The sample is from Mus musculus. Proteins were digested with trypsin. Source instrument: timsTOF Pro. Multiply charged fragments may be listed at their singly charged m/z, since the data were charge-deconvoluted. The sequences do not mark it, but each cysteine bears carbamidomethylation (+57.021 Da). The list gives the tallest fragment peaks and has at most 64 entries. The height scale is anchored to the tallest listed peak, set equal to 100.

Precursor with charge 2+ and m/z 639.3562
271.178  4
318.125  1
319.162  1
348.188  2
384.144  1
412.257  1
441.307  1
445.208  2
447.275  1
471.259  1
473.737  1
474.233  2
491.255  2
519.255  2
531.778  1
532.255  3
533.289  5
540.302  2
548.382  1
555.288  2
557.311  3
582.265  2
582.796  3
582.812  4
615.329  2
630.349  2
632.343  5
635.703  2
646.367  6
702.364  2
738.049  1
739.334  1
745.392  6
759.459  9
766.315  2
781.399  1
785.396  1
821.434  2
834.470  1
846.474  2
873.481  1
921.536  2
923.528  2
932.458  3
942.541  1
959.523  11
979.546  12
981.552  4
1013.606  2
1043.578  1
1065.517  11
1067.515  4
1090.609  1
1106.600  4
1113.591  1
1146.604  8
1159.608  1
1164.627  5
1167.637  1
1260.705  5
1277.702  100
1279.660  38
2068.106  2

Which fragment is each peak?
y3	319.162
y4	533.289
y5	646.367
y6	759.459
y8	979.546
y10	1164.627
y10^2	582.812
b5	519.255
b6	632.343
y10-H2O	1146.604
b8-NH3	942.541
b10-H2O	1113.591
b10-H2O^2	557.311
a3	271.178
precursor-H2O^2	630.349
precursor	1277.702
int(LIK(hib))	441.307

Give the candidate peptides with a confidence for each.
IGQGYLIK(hib)DGK
How sure: 0.90

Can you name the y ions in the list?
y3, y4, y5, y6, y8 and y10.

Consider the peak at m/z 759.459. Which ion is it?
The annotation at m/z 759.459 is y6, which stands for the last 6 residues (LIKDGK), charge 1+.

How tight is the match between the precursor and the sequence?
theoretical_mz=639.3586; error=-3.8 ppm.

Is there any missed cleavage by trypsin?
None present.